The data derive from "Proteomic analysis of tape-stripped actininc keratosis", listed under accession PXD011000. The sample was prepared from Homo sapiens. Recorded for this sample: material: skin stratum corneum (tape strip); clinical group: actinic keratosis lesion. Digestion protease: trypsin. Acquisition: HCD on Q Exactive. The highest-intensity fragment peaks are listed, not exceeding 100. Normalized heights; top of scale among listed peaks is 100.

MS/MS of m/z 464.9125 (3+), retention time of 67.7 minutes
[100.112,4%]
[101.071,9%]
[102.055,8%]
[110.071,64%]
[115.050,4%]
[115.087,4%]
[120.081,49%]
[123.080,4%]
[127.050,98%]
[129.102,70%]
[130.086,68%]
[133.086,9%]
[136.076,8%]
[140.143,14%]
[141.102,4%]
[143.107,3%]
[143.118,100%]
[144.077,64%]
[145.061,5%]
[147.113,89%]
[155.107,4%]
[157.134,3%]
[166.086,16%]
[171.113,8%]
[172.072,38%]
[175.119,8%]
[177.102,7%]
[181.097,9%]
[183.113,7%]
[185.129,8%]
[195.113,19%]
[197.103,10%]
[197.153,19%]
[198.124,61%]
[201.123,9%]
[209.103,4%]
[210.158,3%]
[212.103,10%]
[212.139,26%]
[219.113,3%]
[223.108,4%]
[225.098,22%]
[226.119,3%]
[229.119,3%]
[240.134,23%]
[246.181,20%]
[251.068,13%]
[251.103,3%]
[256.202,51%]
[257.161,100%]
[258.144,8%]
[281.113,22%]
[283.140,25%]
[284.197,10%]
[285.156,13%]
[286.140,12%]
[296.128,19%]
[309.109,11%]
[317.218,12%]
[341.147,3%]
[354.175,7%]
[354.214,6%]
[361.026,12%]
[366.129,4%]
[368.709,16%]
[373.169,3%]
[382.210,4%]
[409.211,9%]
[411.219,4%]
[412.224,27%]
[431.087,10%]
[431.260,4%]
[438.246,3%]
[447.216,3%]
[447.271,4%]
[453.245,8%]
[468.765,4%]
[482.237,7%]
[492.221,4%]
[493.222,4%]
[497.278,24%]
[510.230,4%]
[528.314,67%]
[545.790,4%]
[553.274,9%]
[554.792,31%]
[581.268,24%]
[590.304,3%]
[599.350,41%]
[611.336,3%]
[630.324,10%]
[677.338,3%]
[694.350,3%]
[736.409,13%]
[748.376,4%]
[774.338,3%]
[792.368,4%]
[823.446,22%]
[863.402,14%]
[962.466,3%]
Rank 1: (+57.02)-NLDGISHAPNAVK, probability 90%
Formula: C59H97N19O20; Mass error: -0.0 ppm; Bonds covered: 12 of 12; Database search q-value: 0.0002; Source protein: Gamma-glutamyl hydrolase (GGH, Q92820); Order not shown by the fragments: none
Matched peaks: imm. H = 110.071, y1-H2O = 129.102, y1-NH3 = 130.086, internal GI-CO = 143.118, a1 = 144.077, y1 = 147.113, internal GI = 171.113, b1 = 172.072, internal IS-H2O = 183.113, internal SH-CO = 197.103, internal IS = 201.123, internal HA = 209.103, internal PN = 212.103, internal SH = 225.098, internal LD = 229.119, internal GIS-H2O = 240.134, y2 = 246.181, a2 = 257.161, internal GIS = 258.144, internal APN = 283.140, b2 = 285.156, internal LDG = 286.140, y3 = 317.218, internal APNA = 354.175, y7^2+ = 368.709, internal DGIS = 373.169, internal PNAV = 382.210, y8^2+ = 412.224, y4 = 431.260, y9^2+ = 468.765, y10^2+ = 497.278, y5 = 528.314, y11-H2O^2+ = 545.790, y11^2+ = 554.792, y6 = 599.350, y12^2+ = 611.336, y7 = 736.409, y8 = 823.446, b9 = 962.466